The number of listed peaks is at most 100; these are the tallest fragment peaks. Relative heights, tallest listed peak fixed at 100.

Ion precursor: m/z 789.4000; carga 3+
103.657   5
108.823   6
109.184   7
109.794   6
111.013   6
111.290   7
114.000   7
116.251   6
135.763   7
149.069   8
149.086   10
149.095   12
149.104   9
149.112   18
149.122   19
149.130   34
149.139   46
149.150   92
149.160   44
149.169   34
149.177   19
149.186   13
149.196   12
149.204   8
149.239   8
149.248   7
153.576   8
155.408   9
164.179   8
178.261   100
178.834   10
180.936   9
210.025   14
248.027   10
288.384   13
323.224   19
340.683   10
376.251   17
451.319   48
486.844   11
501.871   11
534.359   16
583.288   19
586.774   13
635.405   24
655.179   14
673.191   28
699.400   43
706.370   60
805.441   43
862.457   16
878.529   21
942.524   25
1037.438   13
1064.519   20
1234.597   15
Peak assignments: 376.251 b1, 451.319 y1, 534.359 y2-CH4SO, 635.405 y3-CH4SO, 699.400 y3, 706.370 b4, 805.441 b5, 862.457 b6, 878.529 y6-CH4SO, 942.524 y6, 1064.519 b8
Best match: (+304.21)-ATNDVGSDTC(+57.02)VGSVTM(+15.99)K(+304.21)
Match probability: 99%
Other possibilities: n/a
Mods: a TMTpro tag on the N-terminus, carbamidomethylation on C10, oxidation on M16 and a TMTpro tag on K17; Monoisotopic mass: 2365.1751 Da; Mass error: +1.3 ppm; Backbone bonds with an ion: 8 of 16; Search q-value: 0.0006; Protein: Titin (Ttn, A2ASS6); Location: 8361-8377; Taxon: Mus musculus; Neutral mass: 2365.178 Da; Residues the ladder does not order: T2-D4, S7-D8, T9-V11, G12-V14, T15-M16

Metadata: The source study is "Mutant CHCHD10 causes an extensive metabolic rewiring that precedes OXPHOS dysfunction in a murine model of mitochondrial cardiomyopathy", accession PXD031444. Sample source (organism): Mus musculus. Proteins were proteolysed with trypsin. Setup: Orbitrap Fusion Lumos, HCD.